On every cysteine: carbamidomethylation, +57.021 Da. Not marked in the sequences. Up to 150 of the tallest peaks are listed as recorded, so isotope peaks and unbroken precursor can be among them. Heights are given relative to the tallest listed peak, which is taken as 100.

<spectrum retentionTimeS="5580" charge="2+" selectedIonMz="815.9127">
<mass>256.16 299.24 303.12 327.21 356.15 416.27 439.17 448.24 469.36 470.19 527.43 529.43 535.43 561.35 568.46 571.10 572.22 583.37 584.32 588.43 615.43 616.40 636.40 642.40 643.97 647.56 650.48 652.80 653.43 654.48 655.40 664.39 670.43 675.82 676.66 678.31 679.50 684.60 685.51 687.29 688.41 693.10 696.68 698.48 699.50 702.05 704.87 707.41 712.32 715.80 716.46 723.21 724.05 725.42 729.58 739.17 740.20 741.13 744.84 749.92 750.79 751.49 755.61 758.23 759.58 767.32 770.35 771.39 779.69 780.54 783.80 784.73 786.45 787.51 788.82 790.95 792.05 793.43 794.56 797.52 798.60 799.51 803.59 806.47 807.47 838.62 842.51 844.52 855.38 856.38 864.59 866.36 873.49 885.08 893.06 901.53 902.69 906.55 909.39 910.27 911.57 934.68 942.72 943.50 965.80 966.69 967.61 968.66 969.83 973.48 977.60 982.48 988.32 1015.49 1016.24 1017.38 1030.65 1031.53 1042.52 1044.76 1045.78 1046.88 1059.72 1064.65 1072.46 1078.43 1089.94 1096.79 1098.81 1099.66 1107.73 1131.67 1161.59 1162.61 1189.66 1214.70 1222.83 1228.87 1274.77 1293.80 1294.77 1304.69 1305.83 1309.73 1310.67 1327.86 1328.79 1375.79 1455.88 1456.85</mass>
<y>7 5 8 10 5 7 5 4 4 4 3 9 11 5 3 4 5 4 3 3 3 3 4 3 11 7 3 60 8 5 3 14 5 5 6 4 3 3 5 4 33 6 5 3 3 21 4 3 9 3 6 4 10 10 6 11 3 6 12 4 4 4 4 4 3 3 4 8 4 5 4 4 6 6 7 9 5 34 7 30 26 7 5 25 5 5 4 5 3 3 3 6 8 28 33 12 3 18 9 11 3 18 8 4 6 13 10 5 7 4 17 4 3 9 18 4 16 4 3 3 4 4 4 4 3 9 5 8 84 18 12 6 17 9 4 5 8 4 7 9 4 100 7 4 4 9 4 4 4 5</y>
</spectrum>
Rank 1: ALAAPETALEESLCR
Probability: 99%
Error: +4.7 ppm
Bonds covered: 9 of 14
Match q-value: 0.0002
Protein's organism: Bacillus subtilis
Fragment annotation: 256.16 b3, 327.21 b4, 448.24 y3, 535.43 y4 or b6-H2O, 636.40 b7-H2O, 643.97 y11-H2O²⁺, 652.80 y11²⁺, 664.39 y5, 688.41 y12²⁺, 707.41 b8-H2O, 724.05 y13²⁺, 725.42 b8, 793.43 y6, 794.56 y6 M+1, 838.62 b9, 906.55 y7, 967.61 b10, 968.66 b10 M+1, 977.60 y8, 1189.66 y10-H2O, 1304.69 y11, 1305.83 y11 M+1, 1375.79 y12, 1456.85 b14

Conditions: Origin (species): Bacillus subtilis subsp. subtilis str. 168. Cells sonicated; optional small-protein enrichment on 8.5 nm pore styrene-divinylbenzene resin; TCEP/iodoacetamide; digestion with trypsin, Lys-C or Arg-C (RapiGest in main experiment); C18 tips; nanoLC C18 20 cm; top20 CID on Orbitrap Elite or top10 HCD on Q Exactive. Conditions of this sample: strain: 168 trp+; material: cells; extract: trypsin digest; method: LTQ Orbitrap Elite, CID. Protease used: trypsin. MS2 fragmentation method: CID. MS2 resolution: low (0.5 m/z tolerance).